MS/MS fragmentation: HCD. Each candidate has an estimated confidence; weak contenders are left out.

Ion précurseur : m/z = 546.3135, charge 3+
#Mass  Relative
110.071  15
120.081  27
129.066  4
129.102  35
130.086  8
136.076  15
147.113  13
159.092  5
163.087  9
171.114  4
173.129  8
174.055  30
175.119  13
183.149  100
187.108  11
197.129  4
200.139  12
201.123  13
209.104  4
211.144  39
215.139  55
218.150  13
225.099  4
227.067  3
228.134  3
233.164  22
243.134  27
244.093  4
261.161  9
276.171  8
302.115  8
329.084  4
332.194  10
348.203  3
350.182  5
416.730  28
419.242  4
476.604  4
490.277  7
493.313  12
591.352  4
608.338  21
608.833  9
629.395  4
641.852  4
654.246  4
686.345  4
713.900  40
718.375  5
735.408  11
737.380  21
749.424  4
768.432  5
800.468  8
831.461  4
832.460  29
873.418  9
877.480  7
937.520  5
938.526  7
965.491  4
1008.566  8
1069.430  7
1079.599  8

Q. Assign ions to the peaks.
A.
147.11	y(1) +K
218.15	y(2) +A
332.19	y(3) +N
800.47	y(7)
937.52	y(8) +H
1008.57	y(9) +A
1079.60	y(10) +A
608.83	y(11)++ +H
713.90	y(13)++ +PL
211.14	b(2) +PL
419.24	b(8)++
129.10	y(1)-H2O
130.09	y(1)-NH3
200.14	y(2)-H2O
201.12	y(2)-NH3
183.15	a(2)
348.20	int PLH
490.28	int PLHAA
110.07	imm. H

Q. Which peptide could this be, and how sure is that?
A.
1. PLPLHAAHNQLLNAK	0.99

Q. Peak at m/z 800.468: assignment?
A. The peak at m/z 800.468 is y(7): the last 7 residues (NQLLNAK), charge 1+.

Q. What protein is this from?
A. Amyloid beta precursor protein binding family B member 1 (APBB1, O00213), residues 25 to 39.

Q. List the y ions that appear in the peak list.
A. y1, y2, y3, y7, y8, y9, y10, y11 and y13.